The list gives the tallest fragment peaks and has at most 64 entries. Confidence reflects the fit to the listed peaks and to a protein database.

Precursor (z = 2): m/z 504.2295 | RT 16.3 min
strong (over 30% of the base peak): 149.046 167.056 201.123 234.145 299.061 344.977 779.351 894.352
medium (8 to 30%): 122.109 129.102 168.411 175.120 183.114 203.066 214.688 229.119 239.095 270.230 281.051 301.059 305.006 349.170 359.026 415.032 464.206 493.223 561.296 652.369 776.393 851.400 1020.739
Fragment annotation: 234.15 y2 +SK; 349.17 y3 +D; 464.21 y4 +D; 779.35 y7 +DSI; 894.35 y8 +D; 229.12 b2 +LD; 129.10 y1-H2O; 201.12 a2
Proposed sequence: LDDSIDDSK - 99%
Monoisotopic mass: 1006.4455 Da
Mass error: -1.0 ppm
Intensity explained: 29%
Observed mass: 1006.444 Da
Order taken from the database: D3-I5, S8-K9

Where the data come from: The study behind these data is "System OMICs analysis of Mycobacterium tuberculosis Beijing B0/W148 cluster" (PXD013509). The specimen is from Mycobacterium tuberculosis. The sample: material: cells; medium: Middlebrook 7H9 with OADC; extract: whole-cell lysate, in-gel trypsin digest. The proteins had been digested by trypsin. Mass spectrometer used: Q Exactive.